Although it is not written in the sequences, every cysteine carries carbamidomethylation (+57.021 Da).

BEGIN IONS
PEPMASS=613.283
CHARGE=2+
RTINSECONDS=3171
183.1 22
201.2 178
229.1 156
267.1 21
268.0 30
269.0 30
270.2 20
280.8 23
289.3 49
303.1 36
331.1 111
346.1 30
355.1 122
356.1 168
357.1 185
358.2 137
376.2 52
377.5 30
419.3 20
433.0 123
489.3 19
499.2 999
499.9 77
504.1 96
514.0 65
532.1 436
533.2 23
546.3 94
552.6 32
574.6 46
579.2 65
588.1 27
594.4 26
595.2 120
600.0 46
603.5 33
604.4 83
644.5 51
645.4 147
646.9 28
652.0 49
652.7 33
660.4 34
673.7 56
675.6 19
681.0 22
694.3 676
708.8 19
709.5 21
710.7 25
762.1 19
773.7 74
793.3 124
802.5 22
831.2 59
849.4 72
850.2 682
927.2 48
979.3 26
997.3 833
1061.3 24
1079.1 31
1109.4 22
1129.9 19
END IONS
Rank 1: DIFGVDDSTEK (confidence 0.99)
Intensity explained: 66%
Cleavages seen: 7 of 10
Protein: Uncharacterized protein (AVEN_10361_1, A0A8X6T7G4)
Species: Nephila pilipes
Annotation: 201.2 (a2); 229.1 (b2); 376.2 (b3); 433.0 (b4); 499.2 (y9++); 532.1 (b5); 533.2 (b5 13C); 579.2 (y5); 604.4 (p-H2O++); 694.3 (y6); 762.1 (b7); 793.3 (y7); 831.2 (b8-H2O); 849.4 (b8); 850.2 (y8); 979.3 (y9-H2O); 997.3 (y9); 1061.3 (b10-H2O)

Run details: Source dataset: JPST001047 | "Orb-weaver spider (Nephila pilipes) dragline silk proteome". The biological material was derived from Nephila pilipes. Recorded for this sample: material: dragline silk. Proteolysis was carried out with trypsin. Analysis was carried out on LTQ Orbitrap. MS2 resolution: low (0.5 m/z tolerance).